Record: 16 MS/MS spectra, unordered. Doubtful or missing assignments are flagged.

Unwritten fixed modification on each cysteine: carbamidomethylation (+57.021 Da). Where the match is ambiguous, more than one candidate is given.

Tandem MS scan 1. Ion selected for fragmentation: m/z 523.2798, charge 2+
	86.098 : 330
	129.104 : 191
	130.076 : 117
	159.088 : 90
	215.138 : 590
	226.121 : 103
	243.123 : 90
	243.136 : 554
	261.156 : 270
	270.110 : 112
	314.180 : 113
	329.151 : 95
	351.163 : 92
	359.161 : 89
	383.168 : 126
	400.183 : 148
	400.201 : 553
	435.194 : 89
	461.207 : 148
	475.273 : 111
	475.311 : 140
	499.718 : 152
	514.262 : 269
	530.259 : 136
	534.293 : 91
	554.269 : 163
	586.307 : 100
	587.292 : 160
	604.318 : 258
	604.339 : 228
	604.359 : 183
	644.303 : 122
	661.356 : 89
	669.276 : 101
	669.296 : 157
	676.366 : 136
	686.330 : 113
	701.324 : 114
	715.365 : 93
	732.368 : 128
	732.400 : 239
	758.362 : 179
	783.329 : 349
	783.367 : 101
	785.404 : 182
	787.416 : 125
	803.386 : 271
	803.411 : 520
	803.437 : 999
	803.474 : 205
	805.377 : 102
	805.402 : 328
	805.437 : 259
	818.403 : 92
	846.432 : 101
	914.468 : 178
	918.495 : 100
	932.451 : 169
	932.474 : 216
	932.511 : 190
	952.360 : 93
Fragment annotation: {"86.098": "imm(L/I)", "129.104": "y1-H2O", "215.138": "a2", "243.136": "b2", "261.156": "y2", "359.161": "int(QET)", "604.339": "y5", "715.365": "y6-NH3", "732.400": "y6", "785.404": "b7", "803.437": "y7", "914.468": "y8-H2O", "932.474": "y8"}
Leading candidate: LEAQETLNK (85%)
Observed mass: 1044.545 Da
Order taken from the database: E5-L7, N8-K9

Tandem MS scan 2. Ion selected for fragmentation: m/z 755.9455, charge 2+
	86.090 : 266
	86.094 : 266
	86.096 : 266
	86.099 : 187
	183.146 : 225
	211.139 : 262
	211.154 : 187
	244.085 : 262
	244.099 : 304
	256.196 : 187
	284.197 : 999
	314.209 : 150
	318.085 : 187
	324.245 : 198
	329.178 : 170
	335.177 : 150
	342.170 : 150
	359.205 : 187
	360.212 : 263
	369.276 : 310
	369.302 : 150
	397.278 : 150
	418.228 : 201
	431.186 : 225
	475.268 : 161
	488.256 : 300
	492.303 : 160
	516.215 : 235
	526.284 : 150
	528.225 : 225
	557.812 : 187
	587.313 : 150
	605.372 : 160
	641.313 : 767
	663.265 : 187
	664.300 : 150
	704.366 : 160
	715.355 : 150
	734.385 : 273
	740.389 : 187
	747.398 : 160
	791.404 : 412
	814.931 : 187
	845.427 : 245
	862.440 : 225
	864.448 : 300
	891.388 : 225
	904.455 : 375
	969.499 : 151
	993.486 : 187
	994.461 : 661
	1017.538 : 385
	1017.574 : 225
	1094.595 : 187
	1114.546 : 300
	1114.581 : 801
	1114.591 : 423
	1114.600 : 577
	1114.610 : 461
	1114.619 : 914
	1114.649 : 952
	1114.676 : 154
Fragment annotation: {"86.096": "imm(L/I)", "284.197": "b3", "397.278": "b4", "557.812": "y10++", "904.455": "y8", "1017.538": "y9", "1114.600": "y10"}
Leading candidate: LGLIPLISDDIVDK (55%)
Observed mass: 1509.876 Da

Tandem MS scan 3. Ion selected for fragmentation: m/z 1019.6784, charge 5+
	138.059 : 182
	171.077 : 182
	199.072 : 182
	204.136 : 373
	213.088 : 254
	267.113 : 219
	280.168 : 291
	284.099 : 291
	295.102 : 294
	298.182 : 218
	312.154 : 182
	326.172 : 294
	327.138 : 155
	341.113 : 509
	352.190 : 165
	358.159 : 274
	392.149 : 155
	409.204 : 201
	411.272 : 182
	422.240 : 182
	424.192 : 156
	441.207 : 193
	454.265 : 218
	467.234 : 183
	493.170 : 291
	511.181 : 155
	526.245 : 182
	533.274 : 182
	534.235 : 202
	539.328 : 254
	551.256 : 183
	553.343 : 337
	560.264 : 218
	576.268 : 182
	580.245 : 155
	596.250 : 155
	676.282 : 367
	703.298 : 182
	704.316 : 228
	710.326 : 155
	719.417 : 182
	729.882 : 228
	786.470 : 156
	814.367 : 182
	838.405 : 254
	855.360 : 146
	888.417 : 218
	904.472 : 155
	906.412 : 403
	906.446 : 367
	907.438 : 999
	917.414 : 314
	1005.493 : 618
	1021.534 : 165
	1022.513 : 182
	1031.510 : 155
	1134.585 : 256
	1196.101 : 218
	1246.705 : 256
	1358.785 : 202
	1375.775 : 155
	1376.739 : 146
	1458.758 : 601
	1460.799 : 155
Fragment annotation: none
Leading candidate: no reliable match
Observed mass: 5093.356 Da

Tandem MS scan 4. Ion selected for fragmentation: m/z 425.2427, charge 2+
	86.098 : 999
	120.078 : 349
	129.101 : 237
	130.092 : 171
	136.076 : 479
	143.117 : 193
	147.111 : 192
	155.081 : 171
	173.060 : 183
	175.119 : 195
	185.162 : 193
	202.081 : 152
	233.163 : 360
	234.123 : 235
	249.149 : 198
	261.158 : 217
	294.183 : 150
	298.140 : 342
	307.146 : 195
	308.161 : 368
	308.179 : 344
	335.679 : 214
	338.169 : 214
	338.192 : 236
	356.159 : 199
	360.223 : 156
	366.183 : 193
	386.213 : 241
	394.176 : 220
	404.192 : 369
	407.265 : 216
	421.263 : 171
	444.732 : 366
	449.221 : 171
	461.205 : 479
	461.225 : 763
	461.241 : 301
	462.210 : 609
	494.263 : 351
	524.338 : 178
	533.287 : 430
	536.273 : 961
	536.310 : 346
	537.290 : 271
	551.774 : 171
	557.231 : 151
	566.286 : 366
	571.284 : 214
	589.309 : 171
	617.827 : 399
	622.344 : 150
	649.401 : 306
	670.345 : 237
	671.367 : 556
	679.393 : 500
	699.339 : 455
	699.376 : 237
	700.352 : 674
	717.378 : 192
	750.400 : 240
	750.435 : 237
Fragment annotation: none
Leading candidate: no peptide assigned
Observed mass: 848.471 Da

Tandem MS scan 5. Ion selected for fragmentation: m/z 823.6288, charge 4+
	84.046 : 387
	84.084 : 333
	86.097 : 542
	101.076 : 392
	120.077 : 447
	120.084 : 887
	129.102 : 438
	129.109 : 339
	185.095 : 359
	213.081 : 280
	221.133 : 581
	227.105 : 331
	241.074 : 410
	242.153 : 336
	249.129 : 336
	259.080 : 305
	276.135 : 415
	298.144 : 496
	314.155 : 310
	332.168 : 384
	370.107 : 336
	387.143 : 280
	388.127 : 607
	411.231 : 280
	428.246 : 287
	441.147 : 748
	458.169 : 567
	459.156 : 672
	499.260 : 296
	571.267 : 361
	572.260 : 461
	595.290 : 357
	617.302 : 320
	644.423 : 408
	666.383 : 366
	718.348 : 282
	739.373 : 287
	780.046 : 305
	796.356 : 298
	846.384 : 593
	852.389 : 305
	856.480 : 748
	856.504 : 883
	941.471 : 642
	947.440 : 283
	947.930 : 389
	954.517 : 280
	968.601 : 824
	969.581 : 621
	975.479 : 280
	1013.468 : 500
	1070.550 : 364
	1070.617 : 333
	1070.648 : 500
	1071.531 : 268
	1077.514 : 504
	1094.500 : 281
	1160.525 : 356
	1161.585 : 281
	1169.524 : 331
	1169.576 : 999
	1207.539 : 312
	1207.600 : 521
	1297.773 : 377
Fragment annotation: none
Leading candidate: none found
Observed mass: 3290.486 Da

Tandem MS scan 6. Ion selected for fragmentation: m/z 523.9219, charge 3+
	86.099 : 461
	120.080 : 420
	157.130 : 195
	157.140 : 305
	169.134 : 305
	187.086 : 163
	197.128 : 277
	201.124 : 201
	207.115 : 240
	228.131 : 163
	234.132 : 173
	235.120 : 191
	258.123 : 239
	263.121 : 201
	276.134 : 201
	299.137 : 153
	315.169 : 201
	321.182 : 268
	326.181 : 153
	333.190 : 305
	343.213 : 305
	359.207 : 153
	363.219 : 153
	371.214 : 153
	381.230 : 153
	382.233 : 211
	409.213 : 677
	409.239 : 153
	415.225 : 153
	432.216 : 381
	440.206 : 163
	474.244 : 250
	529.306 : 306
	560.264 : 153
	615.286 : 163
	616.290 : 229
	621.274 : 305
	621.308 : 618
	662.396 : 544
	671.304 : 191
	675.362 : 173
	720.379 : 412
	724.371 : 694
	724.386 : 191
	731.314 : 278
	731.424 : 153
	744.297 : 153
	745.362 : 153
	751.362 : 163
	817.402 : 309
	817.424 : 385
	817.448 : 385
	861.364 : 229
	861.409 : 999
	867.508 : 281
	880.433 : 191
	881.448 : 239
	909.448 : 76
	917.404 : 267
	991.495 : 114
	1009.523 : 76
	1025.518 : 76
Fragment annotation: none
Leading candidate: unidentified
Observed mass: 1568.744 Da

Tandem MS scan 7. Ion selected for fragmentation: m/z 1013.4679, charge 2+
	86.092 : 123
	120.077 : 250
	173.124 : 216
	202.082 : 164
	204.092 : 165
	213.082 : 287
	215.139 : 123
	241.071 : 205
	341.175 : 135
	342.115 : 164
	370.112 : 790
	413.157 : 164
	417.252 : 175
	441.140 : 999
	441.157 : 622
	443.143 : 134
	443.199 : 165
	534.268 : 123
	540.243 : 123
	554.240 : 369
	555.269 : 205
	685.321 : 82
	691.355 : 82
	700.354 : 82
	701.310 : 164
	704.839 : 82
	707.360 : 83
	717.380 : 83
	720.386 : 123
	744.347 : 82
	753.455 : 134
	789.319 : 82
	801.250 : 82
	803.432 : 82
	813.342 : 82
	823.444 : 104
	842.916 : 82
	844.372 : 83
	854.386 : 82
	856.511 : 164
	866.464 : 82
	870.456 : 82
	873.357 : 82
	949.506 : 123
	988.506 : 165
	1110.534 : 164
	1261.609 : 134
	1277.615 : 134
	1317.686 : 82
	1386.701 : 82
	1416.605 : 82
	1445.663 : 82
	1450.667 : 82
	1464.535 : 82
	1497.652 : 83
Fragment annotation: none
Leading candidate: unidentified
Observed mass: 2024.921 Da

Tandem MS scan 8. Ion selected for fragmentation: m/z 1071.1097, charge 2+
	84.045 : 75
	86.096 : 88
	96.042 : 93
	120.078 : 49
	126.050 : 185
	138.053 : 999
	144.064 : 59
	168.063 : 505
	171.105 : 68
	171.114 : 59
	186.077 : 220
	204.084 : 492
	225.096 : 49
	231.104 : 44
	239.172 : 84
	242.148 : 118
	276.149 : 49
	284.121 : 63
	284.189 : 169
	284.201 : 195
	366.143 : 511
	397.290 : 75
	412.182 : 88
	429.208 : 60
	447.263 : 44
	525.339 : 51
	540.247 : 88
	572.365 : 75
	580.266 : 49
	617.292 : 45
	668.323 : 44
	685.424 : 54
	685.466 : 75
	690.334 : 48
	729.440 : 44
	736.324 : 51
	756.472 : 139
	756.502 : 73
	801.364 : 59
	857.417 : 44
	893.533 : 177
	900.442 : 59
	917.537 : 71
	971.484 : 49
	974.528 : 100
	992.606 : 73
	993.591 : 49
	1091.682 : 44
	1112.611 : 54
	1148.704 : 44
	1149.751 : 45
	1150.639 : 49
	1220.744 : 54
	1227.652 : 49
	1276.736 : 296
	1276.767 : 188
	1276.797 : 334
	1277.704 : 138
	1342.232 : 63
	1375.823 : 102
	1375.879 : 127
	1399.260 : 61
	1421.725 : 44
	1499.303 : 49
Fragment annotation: {"84.045": "imm(E-H2O)", "86.096": "imm(L/I)", "120.078": "imm(F)", "284.121": "b3", "685.466": "y6"}
Leading candidate: GPEKIRPECFELLRVLGK (15%); K[Acetyl]LILWYLVVALWCFFK (10%); [Acetyl]-KLILWYLVVALWCFFK (10%)
Observed mass: 2140.205 Da

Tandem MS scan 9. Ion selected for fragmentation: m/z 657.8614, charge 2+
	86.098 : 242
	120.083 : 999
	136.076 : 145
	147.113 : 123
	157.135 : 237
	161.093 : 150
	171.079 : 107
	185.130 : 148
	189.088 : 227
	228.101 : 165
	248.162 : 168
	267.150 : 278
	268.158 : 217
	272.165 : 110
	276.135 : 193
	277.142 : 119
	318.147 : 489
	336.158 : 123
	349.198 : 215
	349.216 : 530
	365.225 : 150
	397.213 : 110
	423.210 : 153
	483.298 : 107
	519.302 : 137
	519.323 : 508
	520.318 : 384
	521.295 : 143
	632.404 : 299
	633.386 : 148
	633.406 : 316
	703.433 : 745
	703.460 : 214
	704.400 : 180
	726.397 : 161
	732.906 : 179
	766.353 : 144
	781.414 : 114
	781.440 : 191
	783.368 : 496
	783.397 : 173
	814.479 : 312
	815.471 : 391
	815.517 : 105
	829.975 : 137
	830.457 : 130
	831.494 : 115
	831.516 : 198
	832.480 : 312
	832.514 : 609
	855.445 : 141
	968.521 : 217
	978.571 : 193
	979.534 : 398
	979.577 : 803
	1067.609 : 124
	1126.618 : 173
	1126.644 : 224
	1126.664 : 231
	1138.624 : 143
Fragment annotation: none
Leading candidate: no peptide assigned
Observed mass: 1313.708 Da

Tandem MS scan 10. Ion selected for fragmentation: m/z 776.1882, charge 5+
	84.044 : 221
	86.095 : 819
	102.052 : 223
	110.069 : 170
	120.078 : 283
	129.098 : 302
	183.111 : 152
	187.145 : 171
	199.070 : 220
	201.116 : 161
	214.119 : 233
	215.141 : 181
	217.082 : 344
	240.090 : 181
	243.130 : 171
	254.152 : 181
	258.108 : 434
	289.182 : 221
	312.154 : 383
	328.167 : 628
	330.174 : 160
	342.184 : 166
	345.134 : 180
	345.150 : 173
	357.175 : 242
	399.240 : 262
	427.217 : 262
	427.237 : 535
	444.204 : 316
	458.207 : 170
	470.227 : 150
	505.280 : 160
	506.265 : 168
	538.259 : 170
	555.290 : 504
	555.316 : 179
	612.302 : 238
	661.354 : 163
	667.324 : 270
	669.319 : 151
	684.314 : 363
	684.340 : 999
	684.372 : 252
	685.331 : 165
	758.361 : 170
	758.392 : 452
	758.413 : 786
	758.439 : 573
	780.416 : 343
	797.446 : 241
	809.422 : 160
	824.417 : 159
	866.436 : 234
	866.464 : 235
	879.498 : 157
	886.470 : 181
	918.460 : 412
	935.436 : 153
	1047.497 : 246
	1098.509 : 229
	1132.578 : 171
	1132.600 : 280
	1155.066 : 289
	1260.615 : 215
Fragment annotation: none
Leading candidate: unidentified
Observed mass: 3875.905 Da

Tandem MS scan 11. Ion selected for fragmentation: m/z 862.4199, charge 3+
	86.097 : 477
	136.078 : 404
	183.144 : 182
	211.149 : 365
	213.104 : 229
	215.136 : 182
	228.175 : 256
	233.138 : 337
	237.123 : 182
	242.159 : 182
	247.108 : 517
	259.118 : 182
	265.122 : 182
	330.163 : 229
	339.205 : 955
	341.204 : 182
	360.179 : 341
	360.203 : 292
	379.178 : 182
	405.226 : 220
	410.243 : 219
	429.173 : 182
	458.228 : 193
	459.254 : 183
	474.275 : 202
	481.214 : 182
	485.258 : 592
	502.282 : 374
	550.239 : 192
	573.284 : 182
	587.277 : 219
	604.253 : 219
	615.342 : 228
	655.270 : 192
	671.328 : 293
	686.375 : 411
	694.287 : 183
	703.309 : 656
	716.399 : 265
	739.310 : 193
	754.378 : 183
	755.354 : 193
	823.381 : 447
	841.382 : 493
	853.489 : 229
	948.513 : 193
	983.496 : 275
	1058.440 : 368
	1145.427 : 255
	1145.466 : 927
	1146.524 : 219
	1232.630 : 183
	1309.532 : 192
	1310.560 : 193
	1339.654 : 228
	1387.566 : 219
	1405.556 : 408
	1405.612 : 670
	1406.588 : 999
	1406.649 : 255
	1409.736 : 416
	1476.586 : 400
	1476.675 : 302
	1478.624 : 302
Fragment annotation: none
Leading candidate: unassigned
Observed mass: 2584.238 Da

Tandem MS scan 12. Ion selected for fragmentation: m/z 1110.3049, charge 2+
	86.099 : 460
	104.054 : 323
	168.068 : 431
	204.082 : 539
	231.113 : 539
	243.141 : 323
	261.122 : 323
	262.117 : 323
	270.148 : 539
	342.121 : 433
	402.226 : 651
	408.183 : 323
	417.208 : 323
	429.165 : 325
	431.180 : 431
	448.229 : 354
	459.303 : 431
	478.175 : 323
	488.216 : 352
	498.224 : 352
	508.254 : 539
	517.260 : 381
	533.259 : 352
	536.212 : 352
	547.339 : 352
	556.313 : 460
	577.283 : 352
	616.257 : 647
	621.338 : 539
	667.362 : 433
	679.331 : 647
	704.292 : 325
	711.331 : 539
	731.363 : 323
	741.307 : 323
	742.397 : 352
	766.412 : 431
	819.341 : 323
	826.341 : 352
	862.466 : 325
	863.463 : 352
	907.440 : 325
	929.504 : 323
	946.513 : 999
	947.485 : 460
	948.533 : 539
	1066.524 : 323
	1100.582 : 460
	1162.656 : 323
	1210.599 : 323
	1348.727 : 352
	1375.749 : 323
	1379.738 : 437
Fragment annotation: none
Leading candidate: no confident match
Observed mass: 2218.595 Da

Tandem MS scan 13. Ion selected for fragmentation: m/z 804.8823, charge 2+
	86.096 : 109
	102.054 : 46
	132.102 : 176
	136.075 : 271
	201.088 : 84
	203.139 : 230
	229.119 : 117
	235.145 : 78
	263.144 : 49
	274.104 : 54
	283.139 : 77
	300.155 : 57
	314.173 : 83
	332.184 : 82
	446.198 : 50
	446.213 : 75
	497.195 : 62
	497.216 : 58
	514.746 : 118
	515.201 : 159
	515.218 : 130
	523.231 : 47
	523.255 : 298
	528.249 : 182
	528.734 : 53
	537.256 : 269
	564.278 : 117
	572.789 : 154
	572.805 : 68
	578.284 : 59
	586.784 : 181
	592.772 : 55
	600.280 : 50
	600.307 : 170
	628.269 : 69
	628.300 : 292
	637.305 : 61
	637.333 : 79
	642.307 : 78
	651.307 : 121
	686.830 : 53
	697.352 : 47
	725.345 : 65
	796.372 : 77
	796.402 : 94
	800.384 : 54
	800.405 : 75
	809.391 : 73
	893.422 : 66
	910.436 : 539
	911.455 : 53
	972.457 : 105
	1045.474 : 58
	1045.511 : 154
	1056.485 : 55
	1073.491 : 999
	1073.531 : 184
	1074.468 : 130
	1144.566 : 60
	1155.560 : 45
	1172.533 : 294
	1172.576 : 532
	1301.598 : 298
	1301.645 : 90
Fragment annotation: none
Leading candidate: no confident match
Observed mass: 1607.750 Da

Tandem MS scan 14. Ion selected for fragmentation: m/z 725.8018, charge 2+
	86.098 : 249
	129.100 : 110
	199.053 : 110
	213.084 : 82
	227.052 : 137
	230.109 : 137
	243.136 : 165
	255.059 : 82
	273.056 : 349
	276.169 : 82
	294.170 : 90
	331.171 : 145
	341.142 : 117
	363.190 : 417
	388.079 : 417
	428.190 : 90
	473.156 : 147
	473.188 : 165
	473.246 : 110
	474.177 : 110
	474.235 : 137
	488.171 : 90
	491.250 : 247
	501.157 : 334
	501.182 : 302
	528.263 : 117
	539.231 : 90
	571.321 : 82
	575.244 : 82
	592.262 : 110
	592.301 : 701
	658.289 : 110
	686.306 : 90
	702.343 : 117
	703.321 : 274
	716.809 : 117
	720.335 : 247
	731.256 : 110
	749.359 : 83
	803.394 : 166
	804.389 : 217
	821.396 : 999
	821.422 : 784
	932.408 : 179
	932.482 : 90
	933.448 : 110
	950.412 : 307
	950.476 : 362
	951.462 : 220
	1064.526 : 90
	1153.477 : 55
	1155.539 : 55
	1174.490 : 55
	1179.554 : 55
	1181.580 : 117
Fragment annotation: none
Leading candidate: not identified
Observed mass: 1449.589 Da

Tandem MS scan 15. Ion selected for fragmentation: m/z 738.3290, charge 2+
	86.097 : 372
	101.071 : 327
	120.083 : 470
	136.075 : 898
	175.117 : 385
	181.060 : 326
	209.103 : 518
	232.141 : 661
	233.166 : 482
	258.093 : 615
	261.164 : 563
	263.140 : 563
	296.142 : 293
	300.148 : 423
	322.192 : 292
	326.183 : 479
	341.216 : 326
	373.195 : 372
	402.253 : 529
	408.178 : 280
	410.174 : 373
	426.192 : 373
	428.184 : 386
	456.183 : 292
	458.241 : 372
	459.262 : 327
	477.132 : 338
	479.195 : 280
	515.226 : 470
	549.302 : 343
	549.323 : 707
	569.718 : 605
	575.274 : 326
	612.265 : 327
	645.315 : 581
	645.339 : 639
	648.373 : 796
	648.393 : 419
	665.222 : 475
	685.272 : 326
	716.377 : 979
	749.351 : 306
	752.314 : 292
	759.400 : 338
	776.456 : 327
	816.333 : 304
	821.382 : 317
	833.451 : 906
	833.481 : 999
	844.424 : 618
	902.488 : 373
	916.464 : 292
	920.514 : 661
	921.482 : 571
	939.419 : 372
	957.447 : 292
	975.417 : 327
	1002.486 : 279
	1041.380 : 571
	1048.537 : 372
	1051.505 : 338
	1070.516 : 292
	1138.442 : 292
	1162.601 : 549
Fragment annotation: none
Leading candidate: no confident match
Observed mass: 1474.643 Da

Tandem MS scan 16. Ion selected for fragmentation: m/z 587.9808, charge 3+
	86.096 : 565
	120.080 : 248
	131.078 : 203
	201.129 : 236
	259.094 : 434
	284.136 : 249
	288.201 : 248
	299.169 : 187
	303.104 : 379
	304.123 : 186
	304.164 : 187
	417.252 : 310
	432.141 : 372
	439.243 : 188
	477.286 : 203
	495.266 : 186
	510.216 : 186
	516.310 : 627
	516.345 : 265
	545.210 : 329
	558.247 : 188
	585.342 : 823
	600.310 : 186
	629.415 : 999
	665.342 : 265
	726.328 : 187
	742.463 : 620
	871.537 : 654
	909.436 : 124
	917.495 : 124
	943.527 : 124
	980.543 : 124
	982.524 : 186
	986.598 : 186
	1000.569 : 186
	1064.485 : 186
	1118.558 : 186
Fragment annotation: none
Leading candidate: no reliable match
Observed mass: 1760.921 Da

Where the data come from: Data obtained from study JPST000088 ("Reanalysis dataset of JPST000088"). The analysed material came from Homo sapiens. Raw data were re-searched with three search engines and a combined score under target-decoy FDR control. Runs are repeated analyses of the same fibroblast line, with no experimental groups. Human dermal fibroblast proteome digested, analysed without prefractionation on a two-meter-long monolithic silica C18 capillary column coupled to a TripleTOF 5600; searched with ProteinPilot, X!Tandem and Comet at 1% FDR. Digestion enzyme: trypsin. The peptides were measured on TripleTOF 5600.